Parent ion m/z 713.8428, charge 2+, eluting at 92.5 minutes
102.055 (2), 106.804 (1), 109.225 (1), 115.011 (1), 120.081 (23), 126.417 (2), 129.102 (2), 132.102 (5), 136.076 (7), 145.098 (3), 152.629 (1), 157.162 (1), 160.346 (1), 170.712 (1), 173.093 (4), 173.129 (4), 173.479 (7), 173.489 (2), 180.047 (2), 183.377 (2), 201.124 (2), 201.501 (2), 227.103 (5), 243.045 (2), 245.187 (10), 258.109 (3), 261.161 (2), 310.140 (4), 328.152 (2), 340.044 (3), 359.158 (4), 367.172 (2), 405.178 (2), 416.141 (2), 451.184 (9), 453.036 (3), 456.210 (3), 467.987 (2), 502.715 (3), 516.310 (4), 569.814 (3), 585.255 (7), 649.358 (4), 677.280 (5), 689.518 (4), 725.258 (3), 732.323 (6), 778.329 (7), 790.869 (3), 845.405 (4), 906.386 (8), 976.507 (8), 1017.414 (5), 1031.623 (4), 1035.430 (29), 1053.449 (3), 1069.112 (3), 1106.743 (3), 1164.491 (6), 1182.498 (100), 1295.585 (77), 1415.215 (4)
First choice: ATYDPETQEFIL
Match probability: 99%
Also possible: none in contention
Modified residues: none
Chemical formula: C65H95N13O23
Calculated monoisotopic mass: 1425.6664 Da
Mass error: +3.3 ppm
Bonds covered: 8 of 11
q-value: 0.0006
Fragment ions: 102.055 [immonium E], 120.081 [immonium F], 132.102 [y1], 136.076 [immonium Y], 145.098 [a2], 173.093 [b2], 227.103 [int(PE)], 245.187 [y2], 258.109 [int(QE)], 261.161 [int(FI)], 310.140 [int(PET-H2O)], 328.152 [int(PET)], 359.158 [int(ETQ)], 405.178 [int(QEF)], 451.184 [b4], 456.210 [int(PETQ)], 585.255 [int(PETQE)], 649.358 [y5], 677.280 [b6], 732.323 [int(PETQEF)], 778.329 [b7], 906.386 [b8], 976.507 [y8], 1017.414 [b9-H2O], 1035.430 [b9], 1164.491 [b10-H2O], 1182.498 [b10], 1295.585 [b11]

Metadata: Sample: Homo sapiens. Sample conditions: run type: fraction series; strain: SK-N-MC expressing HLA-A*02:01; material: cells; health: Ewing sarcoma; treatment: untreated; extract: HLA class I peptides (bb7.2 immunoprecipitation); fraction: 7. These are peptides measured without any protease digest. The peptides were measured on Orbitrap Fusion.